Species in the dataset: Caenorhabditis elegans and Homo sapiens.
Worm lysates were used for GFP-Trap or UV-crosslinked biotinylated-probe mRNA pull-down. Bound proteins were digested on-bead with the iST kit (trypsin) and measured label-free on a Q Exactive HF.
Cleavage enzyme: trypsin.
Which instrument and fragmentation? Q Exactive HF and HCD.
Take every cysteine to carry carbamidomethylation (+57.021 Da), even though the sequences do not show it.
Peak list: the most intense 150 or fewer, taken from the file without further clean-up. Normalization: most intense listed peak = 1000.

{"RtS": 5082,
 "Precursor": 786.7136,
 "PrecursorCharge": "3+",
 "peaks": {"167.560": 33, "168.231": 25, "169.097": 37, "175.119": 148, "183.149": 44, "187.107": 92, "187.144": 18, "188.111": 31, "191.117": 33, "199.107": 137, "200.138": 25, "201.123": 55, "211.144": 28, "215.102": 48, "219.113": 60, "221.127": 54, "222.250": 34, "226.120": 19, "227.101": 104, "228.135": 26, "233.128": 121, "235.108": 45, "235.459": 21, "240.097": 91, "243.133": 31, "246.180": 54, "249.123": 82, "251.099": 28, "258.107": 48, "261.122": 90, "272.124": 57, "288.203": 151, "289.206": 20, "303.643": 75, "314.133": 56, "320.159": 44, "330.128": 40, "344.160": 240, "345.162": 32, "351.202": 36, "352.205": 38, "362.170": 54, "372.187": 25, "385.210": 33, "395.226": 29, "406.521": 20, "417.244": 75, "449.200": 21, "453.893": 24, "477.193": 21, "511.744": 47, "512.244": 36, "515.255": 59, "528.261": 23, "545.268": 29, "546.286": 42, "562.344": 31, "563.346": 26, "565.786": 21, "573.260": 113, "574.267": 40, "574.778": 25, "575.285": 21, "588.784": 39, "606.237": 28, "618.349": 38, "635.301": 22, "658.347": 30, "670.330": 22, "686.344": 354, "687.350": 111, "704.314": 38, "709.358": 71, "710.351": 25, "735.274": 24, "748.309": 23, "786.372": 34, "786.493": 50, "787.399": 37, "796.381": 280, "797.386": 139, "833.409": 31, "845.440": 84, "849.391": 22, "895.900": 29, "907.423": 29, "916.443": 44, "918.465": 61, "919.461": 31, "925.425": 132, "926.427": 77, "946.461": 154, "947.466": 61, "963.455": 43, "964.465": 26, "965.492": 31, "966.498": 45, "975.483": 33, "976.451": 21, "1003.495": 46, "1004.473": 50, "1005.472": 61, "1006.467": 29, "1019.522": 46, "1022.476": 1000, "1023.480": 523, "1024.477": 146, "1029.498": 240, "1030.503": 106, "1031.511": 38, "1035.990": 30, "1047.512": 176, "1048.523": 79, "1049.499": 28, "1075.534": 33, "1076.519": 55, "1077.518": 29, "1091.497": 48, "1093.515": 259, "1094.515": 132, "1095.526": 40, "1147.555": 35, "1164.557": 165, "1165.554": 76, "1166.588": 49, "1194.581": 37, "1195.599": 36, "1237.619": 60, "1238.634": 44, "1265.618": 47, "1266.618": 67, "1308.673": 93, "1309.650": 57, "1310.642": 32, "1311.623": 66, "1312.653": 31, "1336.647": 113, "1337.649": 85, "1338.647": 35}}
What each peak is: 1022.476 [y(8)]; 1023.480 [y(8) iso1]; 686.344 [b(6)]; 796.381 [y(6)]; 1093.515 [y(9)]; 344.160 [PYT-H2O internal]; 1029.498 [b(9)-H2O]; 1047.512 [b(9)]; 1164.557 [y(10)]; 946.461 [b(8)]; 288.203 [y(2)]; 175.119 [y(1)]; 1024.477 [y(8) iso2]; 797.386 [y(6) iso1]; 199.107 [PE-CO internal]; 1094.515 [y(9) iso1]; 925.425 [y(7)]; 233.128 [PY-CO internal]; 573.260 [b(5)]; 1336.647 [b(12)]; 687.350 [b(6) iso1]; 1030.503 [b(9)-H2O iso1]; 227.101 [PE internal]; 261.122 [PY internal]; 1337.649 [b(12) iso1]; 249.123 [TF internal]; 1048.523 [b(9) iso1]; 926.427 [y(7) iso1]; 1165.554 [y(10) iso1]; 417.244 [y(3)]; 709.358 [y(5)]; 1266.618 [b(11) iso1]; 1311.623 [y(11)]; 1005.472 [y(8)-H2O iso1]; 918.465 [a(8)]; 947.466 [b(8) iso1]; 1237.619 [a(11)]; 219.113 [FA internal]; 515.255 [b(9)-H2O(2+)]; 314.133 [PES internal]; 221.127 [TF-CO internal]; 362.170 [PYT internal]; 1004.473 [y(8)-H2O]; 1166.588 [a(10)]; 511.744 [y(8)(2+)]; 1265.618 [b(11)]; 183.149 [LP-CO internal]; 320.159 [TFA internal]; 546.286 [y(4)]; 574.267 [b(5) iso1]; 1095.526 [y(9) iso2]; 588.784 [b(10)-H2O(2+)]; 1031.511 [b(9)-H2O iso2]; 169.097 [AP internal]; 1194.581 [b(10)]; 512.244 [y(8)(2+) iso1]; 1338.647 [b(12) iso2]; 191.117 [FA-CO internal]; 345.162 [PYT-H2O internal iso1]; 243.133 [EL internal]; 919.461 [a(8) iso1]; 658.347 [a(6)]; 545.268 [a(5)]; 907.423 [y(7)-H2O]; 1006.467 [y(8)-H2O iso2]; 211.144 [LP internal]; 606.237 [PESYE internal]; 289.206 [y(2) iso1]
Suggested sequence: ATRDELPYTFAAPESYEELR (firm, 99%)
Calculated mass: 2357.1176 Da | Precursor mass error: +0.6 ppm | Intensity explained: 73% | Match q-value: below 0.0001 | Observed mass: 2357.119 Da | Residues whose order the peaks leave open: A1-E5, P7-Y8